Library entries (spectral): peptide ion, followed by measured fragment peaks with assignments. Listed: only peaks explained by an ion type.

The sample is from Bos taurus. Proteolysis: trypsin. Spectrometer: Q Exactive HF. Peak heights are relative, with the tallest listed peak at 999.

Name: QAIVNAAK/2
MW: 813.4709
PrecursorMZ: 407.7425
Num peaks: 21
72.081 521 V immonium
84.045 135 Q-NH3 immonium
84.081 231 K-NH3 immonium
86.097 999 L/I immonium
101.071 163 a1
129.102 652 y1-H2O
130.086 232 y1-NH3
147.113 786 y1
172.108 104 a2
182.092 195 b2-H2O
183.076 90 b2-NH3
200.102 85 b2
218.150 160 y2
289.187 101 y3
296.159 100 b3-NH3
398.737 800 precursor-H2O++
403.230 390 y4
502.296 461 y5
508.285 129 b5-H2O
579.323 145 b6-H2O
615.380 234 y6
Match confidence: very high